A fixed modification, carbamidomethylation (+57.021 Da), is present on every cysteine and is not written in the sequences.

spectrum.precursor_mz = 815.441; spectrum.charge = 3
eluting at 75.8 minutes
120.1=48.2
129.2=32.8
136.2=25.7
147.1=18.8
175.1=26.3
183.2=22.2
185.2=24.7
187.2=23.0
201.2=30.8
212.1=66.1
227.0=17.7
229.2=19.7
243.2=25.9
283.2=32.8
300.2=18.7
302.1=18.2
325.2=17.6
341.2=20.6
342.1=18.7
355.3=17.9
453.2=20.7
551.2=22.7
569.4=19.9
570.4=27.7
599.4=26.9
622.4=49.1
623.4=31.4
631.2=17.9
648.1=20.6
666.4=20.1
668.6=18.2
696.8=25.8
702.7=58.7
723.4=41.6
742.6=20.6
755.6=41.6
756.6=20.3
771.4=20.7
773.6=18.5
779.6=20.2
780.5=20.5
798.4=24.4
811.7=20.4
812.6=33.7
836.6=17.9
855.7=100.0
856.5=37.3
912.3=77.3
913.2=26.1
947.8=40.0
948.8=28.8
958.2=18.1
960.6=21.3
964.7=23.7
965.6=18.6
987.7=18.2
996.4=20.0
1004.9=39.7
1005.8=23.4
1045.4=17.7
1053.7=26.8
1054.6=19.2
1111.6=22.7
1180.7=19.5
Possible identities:
1) [Gln->pyro-Glu]-QDLPNALSITDITDKLGLHQLR	99%
Elemental formula: C107H178N30O35 | Calculated monoisotopic mass: 2443.3071 Da | Matched intensity: 34% | Cleavages seen: 13 of 21 | From protein: ADP-ribosylation factor (A0A913XAX8) | Species: Exaiptasia diaphana
Marked peaks:
120.1=48.2 ?
129.2=32.8 ?
136.2=25.7 ?
147.1=18.8 ?
175.1=26.3 y1
183.2=22.2 ?
185.2=24.7 ?
187.2=23.0 ?
201.2=30.8 ?
212.1=66.1 ?
227.0=17.7 b2
229.2=19.7 ?
243.2=25.9 ?
283.2=32.8 ?
300.2=18.7 ?
302.1=18.2 ?
325.2=17.6 ?
341.2=20.6 ?
342.1=18.7 ?
355.3=17.9 ?
453.2=20.7 ?
551.2=22.7 b5
569.4=19.9 ?
570.4=27.7 ?
599.4=26.9 ?
622.4=49.1 b6
623.4=31.4 ?
631.2=17.9 ?
648.1=20.6 ?
666.4=20.1 y5
668.6=18.2 ?
696.8=25.8 ?
702.7=58.7 y19^3
723.4=41.6 y6
742.6=20.6 ?
755.6=41.6 y13^2
756.6=20.3 ?
771.4=20.7 ?
773.6=18.5 ?
779.6=20.2 ?
780.5=20.5 ?
798.4=24.4 ?
811.7=20.4 ?
812.6=33.7 ?
836.6=17.9 y7
855.7=100.0 y15^2
856.5=37.3 ?
912.3=77.3 y16^2
913.2=26.1 ?
947.8=40.0 y17^2
948.8=28.8 ?
958.2=18.1 ?
960.6=21.3 ?
964.7=23.7 y8
965.6=18.6 y8+i
987.7=18.2 ?
996.4=20.0 ?
1004.9=39.7 y18^2
1005.8=23.4 ?
1045.4=17.7 ?
1053.7=26.8 ?
1054.6=19.2 ?
1111.6=22.7 ?
1180.7=19.5 y10

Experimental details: Organism: Exaiptasia diaphana. Protein cleavage by trypsin. Instrument = Orbitrap Fusion Lumos; fragmentation = HCD. The fragment scans are low resolution (about ±0.5 m/z).